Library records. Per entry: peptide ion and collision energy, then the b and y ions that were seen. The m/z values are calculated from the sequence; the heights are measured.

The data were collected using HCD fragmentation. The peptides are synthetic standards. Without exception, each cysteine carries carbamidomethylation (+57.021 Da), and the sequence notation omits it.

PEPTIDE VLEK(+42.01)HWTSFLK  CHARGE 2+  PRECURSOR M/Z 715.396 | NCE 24
147.113, 39.0 = y1;
213.160, 27.0 = b2;
260.197, 24.0 = y2;
342.202, 10.0 = b3;
407.265, 8.0 = y3;
459.745, 2.0 = y7 2+;
494.297, 21.0 = y4;
512.308, 20.0 = b4;
544.798, 48.0 = y8 2+;
585.801, 9.0 = b9 2+;
595.345, 24.0 = y5;
609.319, 100.0 = y9 2+;
642.343, 4.0 = b10 2+;
649.367, 34.0 = b5;
665.861, 77.0 = y10 2+;
781.424, 53.0 = y6;
835.446, 19.0 = b6;
918.483, 75.0 = y7;
936.494, 16.0 = b7;
1023.526, 9.0 = b8;
1088.589, 26.0 = y8;
1170.594, 24.0 = b9;
1217.631, 50.0 = y9;
1283.678, 46.0 = b10

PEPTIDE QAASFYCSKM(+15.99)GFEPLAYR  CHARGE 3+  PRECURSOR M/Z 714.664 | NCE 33
136.074, 23.0 = immonium Y;
175.119, 18.0 = y1;
200.103, 18.0 = b2;
271.140, 10.0 = b3;
310.182, 12.0 = y5 2+;
338.182, 11.0 = y2;
409.219, 13.0 = y3;
522.303, 7.0 = y4;
614.313, 6.0 = y10 2+;
619.356, 100.0 = y5;
657.829, 6.0 = y11 2+;
737.844, 18.0 = y12 2+;
748.399, 29.0 = y6;
819.376, 15.0 = y13 2+;
892.910, 6.0 = y14 2+;
895.467, 12.0 = y7;
936.426, 7.0 = y15 2+;
952.489, 46.0 = y8;
971.945, 8.0 = y16 2+;
1007.464, 4.0 = y17 2+;
1099.524, 16.0 = y9;
1227.619, 1.0 = y10;
1314.651, 6.0 = y11

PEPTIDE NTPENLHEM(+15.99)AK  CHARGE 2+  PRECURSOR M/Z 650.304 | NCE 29
147.113, 1.0 = y1;
216.098, 14.0 = b2;
218.150, 2.0 = y2;
365.185, 2.0 = y3;
429.711, 2.0 = y7 2+;
494.228, 6.0 = y4;
542.758, 100.0 = y9 2+;
593.282, 7.0 = y10 2+;
631.287, 7.0 = y5;
744.371, 2.0 = y6;
858.414, 6.0 = y7;
987.456, 3.0 = y8;
1084.509, 34.0 = y9

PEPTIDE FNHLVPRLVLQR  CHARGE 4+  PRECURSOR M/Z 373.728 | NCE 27
175.119, 11.0 = y1;
294.527, 1.0 = y7 3+;
303.178, 7.0 = y2;
392.761, 1.0 = y6 2+;
399.178, 16.0 = b3;
410.931, 12.0 = y10 3+;
416.262, 7.0 = y3;
441.288, 100.0 = y7 2+;
448.946, 18.0 = y11 3+;
489.288, 5.0 = b8 2+;
490.822, 14.0 = y8 2+;
512.262, 7.0 = b4;
538.822, 2.0 = b9 2+;
547.364, 26.0 = y9 2+;
628.414, 4.0 = y5

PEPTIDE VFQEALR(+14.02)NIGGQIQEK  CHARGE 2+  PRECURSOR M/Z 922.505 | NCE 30
147.113, 26.0 = y1;
276.155, 31.0 = y2;
375.203, 10.0 = b3;
404.214, 46.0 = y3;
517.298, 41.0 = y4;
575.282, 10.0 = b5;
664.359, 34.0 = b12 2+;
670.886, 23.0 = y12 2+;
702.378, 12.0 = y6;
720.902, 23.0 = b13 2+;
759.400, 43.0 = y7;
799.436, 47.0 = y14 2+;
849.452, 26.0 = b15 2+;
858.483, 12.0 = b7;
872.971, 26.0 = y15 2+;
972.526, 25.0 = b8;
986.527, 11.0 = y9;
1085.610, 58.0 = b9;
1142.632, 41.0 = b10;
1199.653, 31.0 = b11;
1327.712, 83.0 = b12;
1340.765, 8.0 = y12;
1440.796, 100.0 = b13;
1469.807, 9.0 = y13;
1568.854, 46.0 = b14;
1697.897, 27.0 = b15

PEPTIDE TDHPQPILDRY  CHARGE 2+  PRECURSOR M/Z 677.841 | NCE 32
182.081, 6.0 = y1;
217.082, 3.0 = b2;
338.182, 12.0 = y2;
354.141, 40.0 = b3;
388.719, 2.0 = y6 2+;
451.194, 2.0 = b4;
453.209, 3.0 = y3;
501.274, 7.0 = y8 2+;
566.293, 4.0 = y4;
569.804, 16.0 = y9 2+;
579.252, 6.0 = b5;
587.304, 4.0 = b10 2+;
776.430, 44.0 = y6;
789.389, 2.0 = b7;
904.489, 8.0 = y7;
1001.541, 100.0 = y8;
1017.500, 2.0 = b9

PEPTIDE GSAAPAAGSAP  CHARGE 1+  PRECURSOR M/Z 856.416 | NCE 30
187.108, 98.5 = y2;
216.098, 7.5 = b3;
287.135, 20.9 = b4;
384.188, 64.2 = b5;
455.225, 100.0 = b6;
473.235, 17.9 = y6;
526.262, 19.4 = b7;
641.325, 59.7 = y8;
670.315, 80.6 = b9

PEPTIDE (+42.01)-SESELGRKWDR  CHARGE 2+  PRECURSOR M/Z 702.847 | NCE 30
130.050, 6.0 = b1;
175.119, 100.0 = y1;
259.092, 3.0 = b2;
290.146, 5.0 = y2;
346.124, 8.0 = b3;
380.714, 2.0 = y5 2+;
409.225, 3.0 = y6 2+;
465.767, 25.0 = y7 2+;
475.167, 6.0 = b4;
476.225, 7.0 = y3;
530.288, 2.0 = y8 2+;
558.278, 3.0 = b9 2+;
573.804, 39.0 = y9 2+;
588.251, 2.0 = b5;
604.320, 12.0 = y4;
615.791, 7.0 = b10 2+;
638.326, 3.0 = y10 2+;
801.374, 8.0 = b7;
929.469, 5.0 = b8;
1115.548, 2.0 = b9;
1230.575, 68.0 = b10

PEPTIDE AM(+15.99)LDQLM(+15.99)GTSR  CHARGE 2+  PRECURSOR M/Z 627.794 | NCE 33
175.119, 9.0 = y1;
219.080, 100.0 = b2;
262.151, 11.0 = y2;
332.164, 12.0 = b3;
363.199, 5.0 = y3;
404.703, 1.0 = y7 2+;
420.220, 38.0 = y4;
447.191, 9.0 = b4;
518.758, 3.0 = y9 2+;
567.255, 36.0 = y5;
575.249, 4.0 = b5;
592.276, 4.0 = y10 2+;
680.340, 28.0 = y6;
688.333, 3.0 = b6;
808.398, 29.0 = y7;
923.425, 50.0 = y8;
1036.509, 58.0 = y9